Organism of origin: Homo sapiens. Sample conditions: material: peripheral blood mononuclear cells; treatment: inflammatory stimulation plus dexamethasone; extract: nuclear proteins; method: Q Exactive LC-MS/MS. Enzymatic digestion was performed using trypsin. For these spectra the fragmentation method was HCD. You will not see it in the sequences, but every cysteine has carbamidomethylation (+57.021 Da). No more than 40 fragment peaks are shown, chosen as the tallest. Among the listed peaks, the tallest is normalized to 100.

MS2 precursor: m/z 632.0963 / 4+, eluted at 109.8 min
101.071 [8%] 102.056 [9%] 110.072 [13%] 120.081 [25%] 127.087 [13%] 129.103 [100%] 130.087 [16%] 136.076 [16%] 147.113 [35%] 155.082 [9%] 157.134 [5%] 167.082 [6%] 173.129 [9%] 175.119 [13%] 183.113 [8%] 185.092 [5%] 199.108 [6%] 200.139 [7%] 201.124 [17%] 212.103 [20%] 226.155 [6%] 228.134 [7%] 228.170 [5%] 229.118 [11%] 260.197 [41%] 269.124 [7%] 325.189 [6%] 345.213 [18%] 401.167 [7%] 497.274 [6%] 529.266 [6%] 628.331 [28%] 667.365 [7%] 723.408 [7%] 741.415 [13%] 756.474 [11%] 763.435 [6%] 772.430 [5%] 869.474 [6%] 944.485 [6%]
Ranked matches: {"VKGDLDIAGPNLEGDFKGPKVDIK": "fairly high"}
Modified residues: none; Calculated monoisotopic mass: 2524.3537 Da; Matched intensity: 56%; Protein's organism: Homo sapiens; Observed mass: 2524.356 Da
Labelled peaks: 147.113 y1, 260.197 y2, 723.408 y13++, 228.170 b2, 628.331 b6, 741.415 b7, 869.474 b9, 129.103 y1-H2O, 130.087 y1-NH3, 269.124 internal-GPN, 325.189 internal-PNL, 401.167 internal-GDLD, 102.056 E immonium, 120.081 F immonium